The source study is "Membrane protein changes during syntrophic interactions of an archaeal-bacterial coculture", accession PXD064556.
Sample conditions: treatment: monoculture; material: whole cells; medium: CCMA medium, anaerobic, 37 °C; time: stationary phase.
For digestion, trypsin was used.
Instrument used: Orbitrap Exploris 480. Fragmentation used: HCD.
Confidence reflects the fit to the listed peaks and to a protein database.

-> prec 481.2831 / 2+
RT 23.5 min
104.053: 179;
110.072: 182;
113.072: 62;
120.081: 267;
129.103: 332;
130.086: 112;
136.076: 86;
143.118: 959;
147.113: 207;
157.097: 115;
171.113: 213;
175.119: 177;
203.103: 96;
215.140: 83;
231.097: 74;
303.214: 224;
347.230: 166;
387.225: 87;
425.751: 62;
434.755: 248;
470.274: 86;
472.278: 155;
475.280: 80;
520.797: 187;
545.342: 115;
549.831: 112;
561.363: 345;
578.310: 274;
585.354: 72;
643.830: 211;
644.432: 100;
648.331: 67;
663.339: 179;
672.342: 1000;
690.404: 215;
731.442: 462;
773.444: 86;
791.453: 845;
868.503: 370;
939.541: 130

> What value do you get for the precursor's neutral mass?
960.552 Da, calculated as (m/z − 1.00728) × 2.

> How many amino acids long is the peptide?
Residues: 9.

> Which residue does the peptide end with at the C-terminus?
K = lysine.

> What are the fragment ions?
y1-H2O 129.103, y1-NH3 130.086, a2 143.118, y1 147.113, b2 171.113, y3 347.230, y7-H2O++ 387.225, precursor-H2O++ 472.278, y5 561.363, y6 690.404, y7-H2O 773.444, y7 791.453

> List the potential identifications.
GITETISLK
Certainty: confident

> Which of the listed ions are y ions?
y1, y3, y5, y6 and y7.

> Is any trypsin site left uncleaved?
Missed cleavages: none.

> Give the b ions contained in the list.
b2.